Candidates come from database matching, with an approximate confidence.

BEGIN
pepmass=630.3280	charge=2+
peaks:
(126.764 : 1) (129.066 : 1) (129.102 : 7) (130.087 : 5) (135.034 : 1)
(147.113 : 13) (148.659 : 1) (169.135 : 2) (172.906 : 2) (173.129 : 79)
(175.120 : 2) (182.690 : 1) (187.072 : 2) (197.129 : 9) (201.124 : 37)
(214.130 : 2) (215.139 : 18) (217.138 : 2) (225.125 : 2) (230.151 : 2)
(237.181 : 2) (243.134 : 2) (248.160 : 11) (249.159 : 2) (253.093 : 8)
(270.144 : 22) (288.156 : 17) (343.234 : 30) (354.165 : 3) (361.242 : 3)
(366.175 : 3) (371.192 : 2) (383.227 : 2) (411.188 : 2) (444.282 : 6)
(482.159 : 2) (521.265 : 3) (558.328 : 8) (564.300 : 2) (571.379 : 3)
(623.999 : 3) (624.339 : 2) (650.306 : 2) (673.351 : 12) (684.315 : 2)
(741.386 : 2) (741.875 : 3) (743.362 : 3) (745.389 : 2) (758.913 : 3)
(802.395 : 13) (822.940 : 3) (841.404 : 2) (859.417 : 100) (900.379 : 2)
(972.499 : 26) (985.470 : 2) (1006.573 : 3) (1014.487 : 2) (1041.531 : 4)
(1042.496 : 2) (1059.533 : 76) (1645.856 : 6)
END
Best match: SLSLGEDNTPVK
Chance of being right: 0.99
Mods: none | Formula: C53H90N14O21 | Calculated monoisotopic mass: 1258.6405 Da | Explained intensity: 80% | Bond coverage: 9 of 11 | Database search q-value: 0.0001
Fragment assignments: 859.417: y8; 173.129: a2; 1059.533: y10; 201.124: b2; 343.234: y3; 972.499: y9; 270.144: b3-H2O; 288.156: b3; 802.395: y7; 147.113: y1; 673.351: y6; 197.129: int. PV; 558.328: y5; 129.102: y1-H2O; 444.282: y4; 130.087: y1-NH3; 1041.531: y10-H2O; 521.265: y10-H2O++; 187.072: int. GE; 841.404: y8-H2O; 383.227: b4-H2O; 684.315: b7-H2O; 169.135: int. PV-CO

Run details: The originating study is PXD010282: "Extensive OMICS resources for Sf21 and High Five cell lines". The study covers Spodoptera frugiperda and Trichoplusia ni. Conditions of this sample: strain: High Five; material: cells; extract: tryptic peptides, high pH reversed-phase prefractionated; method: MaxQuant Andromeda peak list, HCD FTMS. Proteins were digested with trypsin. Peaks come from MaxQuant's processed lists, in which most multiply charged fragments are given as 1+.